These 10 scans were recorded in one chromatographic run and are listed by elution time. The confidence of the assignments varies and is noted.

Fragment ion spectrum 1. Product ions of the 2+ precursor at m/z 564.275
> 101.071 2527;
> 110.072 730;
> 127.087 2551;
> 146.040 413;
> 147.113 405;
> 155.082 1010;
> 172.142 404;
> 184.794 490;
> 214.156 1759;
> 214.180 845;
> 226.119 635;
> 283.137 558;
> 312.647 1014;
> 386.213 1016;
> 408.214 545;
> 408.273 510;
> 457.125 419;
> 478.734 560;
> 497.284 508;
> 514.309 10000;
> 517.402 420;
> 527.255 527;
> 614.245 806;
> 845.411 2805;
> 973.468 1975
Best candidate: GPQTDDPRNK (good, 90%)
Theoretical neutral mass: 1126.5367 Da
Bonds covered: 4 of 9
Protein match: Protein kinase C gamma type (Prkcg, P63318)
Location: 91-100
Order not shown by the fragments: G1-P2, T4-D6, P7-N9
Assignments:
  101.07 immonium Q
  127.09 a2
  147.11 y1
  155.08 b2
  226.12 internal PQ
  283.14 b3
  497.28 y4-NH3
  514.31 y4
  527.26 y9-NH3²⁺
  614.25 b6
  845.41 y7
  973.47 y8

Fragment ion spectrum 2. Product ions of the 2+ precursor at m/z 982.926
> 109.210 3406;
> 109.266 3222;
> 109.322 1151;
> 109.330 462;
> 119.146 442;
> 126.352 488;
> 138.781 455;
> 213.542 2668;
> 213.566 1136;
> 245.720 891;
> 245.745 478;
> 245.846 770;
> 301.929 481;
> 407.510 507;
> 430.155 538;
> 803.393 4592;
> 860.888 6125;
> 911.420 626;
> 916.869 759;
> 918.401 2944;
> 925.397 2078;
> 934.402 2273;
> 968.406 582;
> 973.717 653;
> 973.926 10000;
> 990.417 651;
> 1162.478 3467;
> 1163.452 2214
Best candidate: EDRSASSGAEGDVSSEREP (good, 90%)
Theoretical neutral mass: 1963.8355 Da
Bonds covered: 5 of 18
Protein match: D-aminoacyl-tRNA deacylase 1 (Dtd1, Q9DD18)
Location: 191-209
Order not shown by the fragments: E1-E10, V13-R17
Assignments:
  803.39 y7
  860.89 b17²⁺
  916.87 b18-NH3²⁺
  918.40 y8
  925.40 b18²⁺
  973.93 p-H2O²⁺
  990.42 b10
  1162.48 b12

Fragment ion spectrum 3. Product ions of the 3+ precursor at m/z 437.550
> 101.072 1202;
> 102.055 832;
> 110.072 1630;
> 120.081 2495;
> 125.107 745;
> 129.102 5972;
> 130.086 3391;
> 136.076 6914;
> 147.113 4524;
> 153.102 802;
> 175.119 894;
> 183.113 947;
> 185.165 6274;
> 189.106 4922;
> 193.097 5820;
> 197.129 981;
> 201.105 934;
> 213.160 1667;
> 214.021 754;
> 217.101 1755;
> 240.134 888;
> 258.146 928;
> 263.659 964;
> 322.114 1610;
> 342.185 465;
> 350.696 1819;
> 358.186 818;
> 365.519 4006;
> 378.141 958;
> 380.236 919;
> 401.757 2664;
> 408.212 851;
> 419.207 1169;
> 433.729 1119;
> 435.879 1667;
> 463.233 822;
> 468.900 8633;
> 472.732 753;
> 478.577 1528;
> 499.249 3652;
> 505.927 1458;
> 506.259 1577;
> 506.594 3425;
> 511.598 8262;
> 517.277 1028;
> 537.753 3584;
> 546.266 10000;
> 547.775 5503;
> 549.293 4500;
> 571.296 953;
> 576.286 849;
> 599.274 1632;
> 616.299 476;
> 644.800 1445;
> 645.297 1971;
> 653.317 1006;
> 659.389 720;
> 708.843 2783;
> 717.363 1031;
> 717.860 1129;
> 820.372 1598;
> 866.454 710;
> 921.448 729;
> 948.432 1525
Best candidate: LCPMNRYSAQK (firm, 99%)
Theoretical neutral mass: 1309.6271 Da
Bonds covered: 5 of 10
Protein match: Inositol 1,4,5-trisphosphate-gated calcium channel ITPR1 (Itpr1, P11881)
Location: 60-70
Order not shown by the fragments: N5-Q10
Assignments:
  101.07 immonium Q
  129.10 y1-H2O
  130.09 y1-NH3
  136.08 immonium Y
  147.11 y1
  189.11 a2
  217.10 b2
  258.15 y2-NH3
  365.52 y9³⁺
  433.73 y7²⁺
  499.25 y8²⁺
  547.78 y9²⁺
  599.27 y10²⁺
  866.45 y7

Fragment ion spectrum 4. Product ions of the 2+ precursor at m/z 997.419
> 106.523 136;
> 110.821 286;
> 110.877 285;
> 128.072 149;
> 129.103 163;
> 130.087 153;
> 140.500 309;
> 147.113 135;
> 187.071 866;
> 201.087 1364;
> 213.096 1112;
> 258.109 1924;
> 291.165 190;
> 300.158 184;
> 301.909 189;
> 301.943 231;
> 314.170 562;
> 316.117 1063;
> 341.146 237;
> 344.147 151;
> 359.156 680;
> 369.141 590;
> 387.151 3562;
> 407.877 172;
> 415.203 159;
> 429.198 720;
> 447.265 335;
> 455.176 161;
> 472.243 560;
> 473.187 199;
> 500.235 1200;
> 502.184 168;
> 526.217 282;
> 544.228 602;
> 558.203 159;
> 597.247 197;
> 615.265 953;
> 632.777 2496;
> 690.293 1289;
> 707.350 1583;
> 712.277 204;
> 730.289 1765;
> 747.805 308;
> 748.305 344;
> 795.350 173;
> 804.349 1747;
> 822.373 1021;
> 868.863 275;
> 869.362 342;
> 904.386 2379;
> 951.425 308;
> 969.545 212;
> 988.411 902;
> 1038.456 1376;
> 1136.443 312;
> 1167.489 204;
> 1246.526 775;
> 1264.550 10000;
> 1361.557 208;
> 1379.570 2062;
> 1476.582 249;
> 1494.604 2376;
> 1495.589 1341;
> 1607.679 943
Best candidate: ADAELDDPESEDMERGSK (firm, 99%)
Theoretical neutral mass: 1992.8218 Da
Bonds covered: 14 of 17
Protein match: Voltage-dependent calcium channel subunit alpha-2/delta-2 (Cacna2d2, Q6PHS9)
Location: 169-186
Order not shown by the fragments: A1-D2, M13-E14, G16-S17
Assignments:
  129.10 y1-H2O
  130.09 y1-NH3
  147.11 y1
  187.07 b2
  201.09 internal AE
  258.11 b3
  291.17 y3
  314.17 internal AEL
  316.12 internal DAE
  344.15 internal LDD
  359.16 a4
  369.14 b4-H2O
  387.15 b4
  429.20 internal DAEL
  447.27 y4
  472.24 a5
  473.19 internal ELDD
  500.24 b5
  558.20 internal PESED
  597.25 b6-H2O
  615.27 b6
  632.78 y11²⁺
  690.29 y12²⁺
  707.35 y6
  712.28 b7-H2O
  730.29 b7
  747.81 y13²⁺
  748.31 y13²⁺ isotope
  795.35 y14-H2O²⁺
  804.35 y14²⁺
  822.37 y7
  868.86 y15²⁺
  869.36 y15²⁺ isotope
  904.39 y16²⁺
  951.43 y8
  988.41 p-H2O²⁺
  1038.46 y9
  1167.49 y10
  1246.53 y11-H2O
  1264.55 y11
  1361.56 y12-H2O
  1379.57 y12
  1476.58 y13-H2O
  1494.60 y13
  1607.68 y14

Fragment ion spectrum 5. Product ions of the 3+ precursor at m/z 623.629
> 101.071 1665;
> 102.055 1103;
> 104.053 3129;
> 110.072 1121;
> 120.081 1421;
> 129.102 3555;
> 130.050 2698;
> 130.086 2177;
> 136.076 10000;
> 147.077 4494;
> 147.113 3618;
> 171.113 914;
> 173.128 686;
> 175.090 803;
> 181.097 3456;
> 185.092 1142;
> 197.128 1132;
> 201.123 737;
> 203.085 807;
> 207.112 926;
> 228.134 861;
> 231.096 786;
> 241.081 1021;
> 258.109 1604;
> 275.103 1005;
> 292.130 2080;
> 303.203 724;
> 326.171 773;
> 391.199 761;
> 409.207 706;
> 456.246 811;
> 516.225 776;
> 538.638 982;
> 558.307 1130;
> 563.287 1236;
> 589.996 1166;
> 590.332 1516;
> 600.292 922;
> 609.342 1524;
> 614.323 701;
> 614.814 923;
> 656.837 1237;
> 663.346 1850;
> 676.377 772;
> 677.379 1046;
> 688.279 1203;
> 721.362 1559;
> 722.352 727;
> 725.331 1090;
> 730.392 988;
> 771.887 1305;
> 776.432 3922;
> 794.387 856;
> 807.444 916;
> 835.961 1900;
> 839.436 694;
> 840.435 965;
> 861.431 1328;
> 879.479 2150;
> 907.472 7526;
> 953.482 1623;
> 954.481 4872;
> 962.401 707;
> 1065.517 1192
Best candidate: IYRTELMPSTTEGDQQ (good, 90%)
Theoretical neutral mass: 1867.8622 Da
Bonds covered: 4 of 15
Protein match: CKLF-like MARVEL transmembrane domain-containing protein 5 (Cmtm5, Q9D6G9)
Location: 141-156
Order not shown by the fragments: I1-E5, P8-Q15
Assignments:
  101.07 immonium Q
  102.06 immonium E
  104.05 immonium M
  130.05 y1-NH3
  136.08 immonium Y
  147.08 y1
  258.11 y2-NH3
  663.35 b5
  776.43 b6
  879.48 a7
  907.47 b7
  962.40 y9
Further peaks fit a co-eluting peptide: YQNYIMEGVK, 2+, precursor 622.80. Ions: y1 147.11, b2 292.13, y3 303.20, y5 563.29, y7 839.44, y8 953.48

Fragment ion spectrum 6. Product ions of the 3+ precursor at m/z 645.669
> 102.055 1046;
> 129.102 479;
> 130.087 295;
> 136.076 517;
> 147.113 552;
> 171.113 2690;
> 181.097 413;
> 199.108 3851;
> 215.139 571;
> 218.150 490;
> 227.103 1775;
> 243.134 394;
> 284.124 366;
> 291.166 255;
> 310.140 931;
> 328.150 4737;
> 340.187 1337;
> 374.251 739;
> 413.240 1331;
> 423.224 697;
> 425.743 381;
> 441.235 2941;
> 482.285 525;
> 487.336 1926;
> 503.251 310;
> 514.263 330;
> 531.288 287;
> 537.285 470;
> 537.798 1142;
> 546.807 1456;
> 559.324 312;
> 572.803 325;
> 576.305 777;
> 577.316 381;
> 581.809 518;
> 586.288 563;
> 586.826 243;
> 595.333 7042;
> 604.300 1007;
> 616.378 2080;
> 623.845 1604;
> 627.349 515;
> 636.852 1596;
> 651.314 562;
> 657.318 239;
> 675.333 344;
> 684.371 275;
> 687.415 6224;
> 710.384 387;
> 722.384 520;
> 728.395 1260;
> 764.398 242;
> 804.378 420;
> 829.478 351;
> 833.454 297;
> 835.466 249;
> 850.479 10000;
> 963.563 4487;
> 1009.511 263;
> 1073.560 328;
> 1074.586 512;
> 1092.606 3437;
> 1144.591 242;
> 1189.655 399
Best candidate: RDLELTPTSGTLCGSLSGK (good, 90%)
Theoretical neutral mass: 1933.9779 Da
Bonds covered: 7 of 18
Protein match: MAGUK p55 subfamily member 2 (Mpp2, Q9WV34)
Location: 298-316
Order not shown by the fragments: R1-E4, P7-T11, C13-L16, S17-G18
Assignments:
  102.06 immonium E
  129.10 y1-H2O
  130.09 y1-NH3
  147.11 y1
  291.17 y3
  514.26 b4
  604.30 y13²⁺
  627.35 b5
  651.31 y7
  710.38 b6-H2O
  728.40 b6
  764.40 y8

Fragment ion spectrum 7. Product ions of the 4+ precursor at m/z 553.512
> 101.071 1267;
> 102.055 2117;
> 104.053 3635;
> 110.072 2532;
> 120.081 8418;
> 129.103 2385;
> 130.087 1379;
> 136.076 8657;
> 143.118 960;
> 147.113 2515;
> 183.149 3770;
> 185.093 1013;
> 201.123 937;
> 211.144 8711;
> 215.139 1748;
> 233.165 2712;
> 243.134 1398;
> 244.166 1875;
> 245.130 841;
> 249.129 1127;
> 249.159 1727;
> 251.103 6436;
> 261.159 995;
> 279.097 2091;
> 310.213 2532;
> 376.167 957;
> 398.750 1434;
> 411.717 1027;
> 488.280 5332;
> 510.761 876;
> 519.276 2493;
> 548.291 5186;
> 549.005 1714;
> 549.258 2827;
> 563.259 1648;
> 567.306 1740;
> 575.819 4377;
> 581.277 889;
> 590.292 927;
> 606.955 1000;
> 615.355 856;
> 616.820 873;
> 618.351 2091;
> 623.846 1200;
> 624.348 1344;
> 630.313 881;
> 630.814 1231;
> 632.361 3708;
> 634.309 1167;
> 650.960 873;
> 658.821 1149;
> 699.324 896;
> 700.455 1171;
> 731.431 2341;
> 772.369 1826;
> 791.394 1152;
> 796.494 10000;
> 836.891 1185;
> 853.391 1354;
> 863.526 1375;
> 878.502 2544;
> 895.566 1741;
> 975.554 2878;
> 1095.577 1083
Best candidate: QTYLEEMHLEDATRFCPK (good, 90%)
Theoretical neutral mass: 2210.0136 Da
Bonds covered: 7 of 17
Protein match: Rho guanine nucleotide exchange factor 33 (Arhgef33, Q8BW86)
Location: 783-800
Order not shown by the fragments: Q1-Y3, E5-M7, L9-D11, A12-C16
Assignments:
  101.07 a1
  102.06 immonium E
  104.05 immonium M
  110.07 immonium H
  120.08 immonium F
  129.10 y1-H2O
  130.09 y1-NH3
  136.08 immonium Y
  147.11 y1
  244.17 y2
  411.72 y7²⁺
  549.01 p-H2O⁴⁺
  549.26 p-NH3⁴⁺
  590.29 y10²⁺
  606.96 y15³⁺
  658.82 y11²⁺
  853.39 y14²⁺
Further peaks fit a co-eluting peptide: MPFLSISSPK, 2+, precursor 553.80. Ions: b3 376.17, y7 731.43, y8 878.50, y9 975.55

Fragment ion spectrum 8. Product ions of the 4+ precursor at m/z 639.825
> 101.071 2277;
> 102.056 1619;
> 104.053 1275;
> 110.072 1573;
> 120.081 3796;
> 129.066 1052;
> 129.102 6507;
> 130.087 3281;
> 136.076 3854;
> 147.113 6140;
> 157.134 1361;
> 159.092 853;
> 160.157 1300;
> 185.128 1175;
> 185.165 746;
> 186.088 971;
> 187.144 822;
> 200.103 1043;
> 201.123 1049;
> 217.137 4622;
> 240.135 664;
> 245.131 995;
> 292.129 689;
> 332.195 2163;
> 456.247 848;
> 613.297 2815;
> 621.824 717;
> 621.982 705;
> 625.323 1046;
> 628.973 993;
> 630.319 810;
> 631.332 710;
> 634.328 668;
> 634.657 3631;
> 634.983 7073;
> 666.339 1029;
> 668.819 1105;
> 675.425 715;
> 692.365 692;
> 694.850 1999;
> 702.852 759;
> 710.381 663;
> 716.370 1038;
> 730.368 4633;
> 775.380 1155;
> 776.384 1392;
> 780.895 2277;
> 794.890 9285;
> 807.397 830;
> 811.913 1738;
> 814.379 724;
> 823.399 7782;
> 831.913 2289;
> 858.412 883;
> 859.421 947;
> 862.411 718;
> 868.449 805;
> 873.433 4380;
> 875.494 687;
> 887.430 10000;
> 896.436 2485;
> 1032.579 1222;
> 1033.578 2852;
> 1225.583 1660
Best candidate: GAGQTVTIIAQYQPEDYARFEAK (tentative, 60%); alternatively none of these (tentative, 40%)
Assignments:
  101.07 a2
  102.06 immonium E
  120.08 immonium F
  129.07 b2
  129.10 y1-H2O
  130.09 y1-NH3
  136.08 immonium Y
  147.11 y1
  186.09 b3
  201.12 y2-NH3
  613.30 y10²⁺
  668.82 y11-NH3²⁺
  710.38 b8-H2O
  814.38 y13-NH3²⁺
  858.41 y14²⁺
  1225.58 y10

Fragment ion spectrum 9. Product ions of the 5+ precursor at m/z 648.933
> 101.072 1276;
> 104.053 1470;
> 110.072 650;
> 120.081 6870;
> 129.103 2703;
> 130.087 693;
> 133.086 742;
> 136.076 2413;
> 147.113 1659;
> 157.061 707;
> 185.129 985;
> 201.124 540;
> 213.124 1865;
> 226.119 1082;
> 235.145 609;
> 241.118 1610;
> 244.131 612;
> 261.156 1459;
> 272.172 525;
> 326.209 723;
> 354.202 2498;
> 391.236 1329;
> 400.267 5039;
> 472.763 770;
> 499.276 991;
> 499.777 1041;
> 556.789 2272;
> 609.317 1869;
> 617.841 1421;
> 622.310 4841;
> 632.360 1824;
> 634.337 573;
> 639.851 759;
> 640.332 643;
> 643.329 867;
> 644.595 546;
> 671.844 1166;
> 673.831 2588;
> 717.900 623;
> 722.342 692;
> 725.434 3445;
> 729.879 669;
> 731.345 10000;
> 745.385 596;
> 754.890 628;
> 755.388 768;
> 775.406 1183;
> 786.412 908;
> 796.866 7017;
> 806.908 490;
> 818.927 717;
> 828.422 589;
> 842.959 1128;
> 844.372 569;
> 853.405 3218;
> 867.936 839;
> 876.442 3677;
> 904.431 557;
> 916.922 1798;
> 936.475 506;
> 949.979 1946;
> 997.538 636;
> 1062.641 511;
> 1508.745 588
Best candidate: DKPVQIRPWNLSDSDFVMDGSQPLDPRK (good, 90%)
Theoretical neutral mass: 3239.6033 Da
Bonds covered: 13 of 27
Order not shown by the fragments: D1-K2, P3-N10, L11-S12, G20-Q22, P23-D25, P26-R27
Assignments:
  101.07 immonium Q
  104.05 immonium M
  120.08 immonium F
  129.10 y1-H2O
  130.09 y1-NH3
  147.11 y1
  201.12 internal LS
  226.12 b2-H2O
  244.13 b2
  400.27 y3
  499.28 y9²⁺
  499.78 y9²⁺ isotope
  556.79 y10²⁺
  617.84 b10²⁺
  622.31 y11²⁺
  671.84 y12²⁺
  717.90 b12²⁺
  725.43 y6
  745.39 y13²⁺
  775.41 b13²⁺
  818.93 b14²⁺
  867.94 b15-NH3²⁺
  876.44 b15²⁺
  949.98 b16²⁺
  997.54 y9

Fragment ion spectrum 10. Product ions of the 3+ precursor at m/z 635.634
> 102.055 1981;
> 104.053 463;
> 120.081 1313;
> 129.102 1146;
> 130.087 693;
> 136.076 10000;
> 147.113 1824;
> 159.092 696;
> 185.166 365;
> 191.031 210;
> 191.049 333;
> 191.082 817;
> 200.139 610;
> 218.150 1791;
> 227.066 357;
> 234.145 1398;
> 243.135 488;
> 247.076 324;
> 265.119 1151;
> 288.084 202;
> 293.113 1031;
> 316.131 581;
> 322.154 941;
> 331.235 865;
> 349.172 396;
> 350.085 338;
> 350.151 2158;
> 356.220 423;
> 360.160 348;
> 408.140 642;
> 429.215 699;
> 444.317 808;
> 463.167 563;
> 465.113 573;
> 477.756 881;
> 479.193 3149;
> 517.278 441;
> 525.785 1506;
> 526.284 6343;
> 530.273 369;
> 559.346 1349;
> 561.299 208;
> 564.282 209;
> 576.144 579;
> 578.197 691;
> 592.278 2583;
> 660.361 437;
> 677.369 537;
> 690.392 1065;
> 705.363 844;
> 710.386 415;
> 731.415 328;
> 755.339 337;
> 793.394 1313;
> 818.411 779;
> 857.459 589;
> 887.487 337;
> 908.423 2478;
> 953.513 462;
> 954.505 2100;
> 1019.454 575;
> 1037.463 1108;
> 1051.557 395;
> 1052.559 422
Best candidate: YWELIYEDCMDLIAK (firm, 99%)
Theoretical neutral mass: 1903.8736 Da
Bonds covered: 13 of 14
Protein match: Citrate synthase, mitochondrial (Cs, Q9CZU6)
Location: 194-208
Order not shown by the fragments: Y1-W2
Assignments:
  102.06 immonium E
  104.05 immonium M
  129.10 y1-H2O
  130.09 y1-NH3
  136.08 immonium Y
  147.11 y1
  159.09 immonium W
  200.14 y2-H2O
  218.15 y2
  243.14 internal EL
  247.08 internal MD
  265.12 internal YE-CO
  293.11 internal YE
  316.13 internal WE
  322.15 a2
  331.24 y3
  350.09 internal DCM
  350.15 b2
  356.22 internal ELI
  360.16 internal MDL
  408.14 internal YED
  429.22 internal WEL
  444.32 y4
  463.17 internal CMDL
  465.11 internal DCMD
  479.19 b3
  559.35 y5
  564.28 a4
  592.28 b4
  677.37 a5
  690.39 y6
  705.36 b5
  793.39 y7
  908.42 y8
  1019.45 y9-H2O
  1037.46 y9

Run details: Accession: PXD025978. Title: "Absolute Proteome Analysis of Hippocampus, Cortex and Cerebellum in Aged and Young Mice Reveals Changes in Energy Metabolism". Taxon: Mus musculus. The sample: strain: C57BL/10J; extract: SDS lysate, MED FASP LysC and trypsin digest. Digestion enzyme: trypsin. Fragmentation: HCD; instrument: Q Exactive HF.